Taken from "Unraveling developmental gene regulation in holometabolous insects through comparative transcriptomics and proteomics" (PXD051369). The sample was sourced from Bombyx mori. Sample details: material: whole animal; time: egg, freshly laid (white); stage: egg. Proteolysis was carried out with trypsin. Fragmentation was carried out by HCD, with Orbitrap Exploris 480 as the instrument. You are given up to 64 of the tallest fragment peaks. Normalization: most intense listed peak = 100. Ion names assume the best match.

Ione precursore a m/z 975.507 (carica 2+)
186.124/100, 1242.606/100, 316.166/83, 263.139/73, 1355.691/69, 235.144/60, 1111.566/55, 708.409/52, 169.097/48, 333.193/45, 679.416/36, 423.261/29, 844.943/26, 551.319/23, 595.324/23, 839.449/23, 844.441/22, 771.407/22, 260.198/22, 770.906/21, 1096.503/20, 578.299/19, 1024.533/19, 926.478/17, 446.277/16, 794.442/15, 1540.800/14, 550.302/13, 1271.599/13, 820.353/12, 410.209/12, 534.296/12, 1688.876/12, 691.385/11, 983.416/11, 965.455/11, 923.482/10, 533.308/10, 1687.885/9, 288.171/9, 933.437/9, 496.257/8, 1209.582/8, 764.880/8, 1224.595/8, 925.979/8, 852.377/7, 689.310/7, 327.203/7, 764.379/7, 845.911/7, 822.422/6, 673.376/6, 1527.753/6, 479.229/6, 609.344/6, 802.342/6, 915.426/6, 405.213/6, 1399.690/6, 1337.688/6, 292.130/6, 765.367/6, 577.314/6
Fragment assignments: 235.144 a2, 260.198 y2, 263.139 b2, 292.130 internal QY, 333.193 internal FK[Carbamidomethyl], 405.213 internal QYL, 410.209 b3, 423.261 y3, 446.277 internal FK[Carbamidomethyl]I, 496.257 internal YFK[Carbamidomethyl], 533.308 y4-H2O, 534.296 y4-NH3, 551.319 y4, 577.314 b4-H2O, 578.299 b4-NH3, 595.324 b4, 609.344 internal YFK[Carbamidomethyl]I, 679.416 y5, 691.385 b5-NH3, 708.409 b5, 764.379 b12 2+, 764.880 b12 2+ iso1, 770.906 y12 2+, 771.407 y12 2+ iso1, 794.442 y6, 822.422 b6-NH3, 839.449 b6, 844.441 y13 2+, 844.943 y13 2+ iso1, 845.911 b13 2+, 923.482 y7, 925.979 y14 2+, 926.478 b7, 1024.533 y8, 1111.566 y9, 1224.595 y10-H2O, 1242.606 y10, 1271.599 b10, 1337.688 y11-H2O, 1355.691 y11, 1399.690 b11, 1527.753 b12, 1540.800 y12, 1687.885 y13, 1688.876 y13 iso1
Match: VYFK[Carbamidomethyl]IMSTEDKQYLK [0.90]
Molecular formula: C90H140N20O26S; Calculated monoisotopic mass: 1948.9968 Da; Explained intensity: 72%; Cleavages seen: 13 of 14; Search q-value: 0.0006